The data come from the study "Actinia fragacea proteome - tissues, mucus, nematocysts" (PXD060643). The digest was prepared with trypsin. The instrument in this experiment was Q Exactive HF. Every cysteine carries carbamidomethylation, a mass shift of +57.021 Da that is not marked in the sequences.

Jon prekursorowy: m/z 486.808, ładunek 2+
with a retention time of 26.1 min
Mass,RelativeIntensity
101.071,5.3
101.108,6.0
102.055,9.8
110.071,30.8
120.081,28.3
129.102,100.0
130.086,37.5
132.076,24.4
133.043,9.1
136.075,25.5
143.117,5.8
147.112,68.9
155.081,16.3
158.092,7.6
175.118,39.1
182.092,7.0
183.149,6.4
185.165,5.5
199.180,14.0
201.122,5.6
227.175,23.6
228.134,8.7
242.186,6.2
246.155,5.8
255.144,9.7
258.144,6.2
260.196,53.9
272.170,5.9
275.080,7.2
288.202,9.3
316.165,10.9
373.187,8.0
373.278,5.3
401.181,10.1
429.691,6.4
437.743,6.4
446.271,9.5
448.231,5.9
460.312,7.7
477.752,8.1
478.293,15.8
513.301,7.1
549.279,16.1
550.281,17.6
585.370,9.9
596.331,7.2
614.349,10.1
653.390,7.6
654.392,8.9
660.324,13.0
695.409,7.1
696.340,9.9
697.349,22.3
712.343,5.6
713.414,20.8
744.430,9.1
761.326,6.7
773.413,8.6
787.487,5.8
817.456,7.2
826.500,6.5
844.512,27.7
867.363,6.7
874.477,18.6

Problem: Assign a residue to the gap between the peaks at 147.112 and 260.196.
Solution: Taking the difference yields 113.084, in agreement with leucine or isoleucine (L/I), residue mass 113.084.

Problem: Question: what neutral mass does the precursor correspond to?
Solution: The expression (m/z − 1.00728) × 2 evaluates to 971.601 Da.

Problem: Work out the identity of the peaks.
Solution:
147.112  y1 +K
260.196  y2 +I
460.312  y4 +TV
787.487  y7 +DVL
844.512  y8 +G
513.301  b5
614.349  b6 +T
713.414  b7 +V
826.500  b8 +I
129.102  y1-H2O
130.086  y1-NH3
242.186  y2-H2O
695.409  b7-H2O
101.108  a1
478.293  precursor-NH3^2

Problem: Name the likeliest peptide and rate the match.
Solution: KGDVLTVIK (very strong)

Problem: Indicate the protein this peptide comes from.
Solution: Adapter molecule crk-like (LOC116308625, A0A6P8J5I7, Actinia tenebrosa), residues 124 to 132.

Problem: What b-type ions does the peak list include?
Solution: b5, b6, b7 and b8.